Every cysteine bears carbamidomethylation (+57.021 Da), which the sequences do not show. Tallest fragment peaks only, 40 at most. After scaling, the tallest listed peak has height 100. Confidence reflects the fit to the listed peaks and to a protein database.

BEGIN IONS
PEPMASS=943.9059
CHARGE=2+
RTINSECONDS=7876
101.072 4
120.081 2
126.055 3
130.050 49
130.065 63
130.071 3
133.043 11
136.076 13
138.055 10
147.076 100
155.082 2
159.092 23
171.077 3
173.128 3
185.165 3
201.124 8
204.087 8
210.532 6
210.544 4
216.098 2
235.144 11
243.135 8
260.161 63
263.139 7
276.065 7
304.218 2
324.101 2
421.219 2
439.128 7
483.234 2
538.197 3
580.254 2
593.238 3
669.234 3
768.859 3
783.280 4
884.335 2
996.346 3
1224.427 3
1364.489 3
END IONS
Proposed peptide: VYCDMNTENGGWTVIQ
Probability correct: 90%
Modified residues: only the fixed ones
Theoretical neutral mass: 1885.7975 Da
Precursor error: -0.1 ppm
Share of listed intensity explained: 72%
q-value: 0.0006
Protein match: Fibrinogen beta chain (FGB, P02675)
Position in protein: 268-283
Residues whose order the peaks leave open: V1-Y2, C3-D4, E8-V14
Fragment matches: 147.076 y1 +Q; 260.161 y2 +I; 263.139 b2 +VY; 538.197 b4 +CD; 669.234 b5 +M; 783.280 b6 +N; 884.335 b7 +T; 130.050 y1-NH3; 243.135 y2-NH3; 996.346 b8-NH3; 1224.427 b11-NH3; 235.144 a2; 173.128 int(TV-CO); 201.124 int(TV); 216.098 int(NT); 276.065 int(CD); 324.101 int(YC); 439.128 int(YCD); 101.072 imm Q; 133.043 imm C(cam); 136.076 imm Y; 159.092 imm W

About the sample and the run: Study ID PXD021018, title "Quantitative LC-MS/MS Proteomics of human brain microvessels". Biological source: Homo sapiens. Brain microvessel protein solubilised with sodium deoxycholate, FASP digestion with Lys-C and trypsin, C18 desalting; 180 min reversed-phase gradient on UltiMate 3000 nanoLC coupled to Q Exactive HF, positive mode data-dependent acquisition. Sample details: material: brain microvessels; extract: tryptic peptides (FASP). Protein digestion was performed with trypsin. Acquisition: HCD on Q Exactive HF.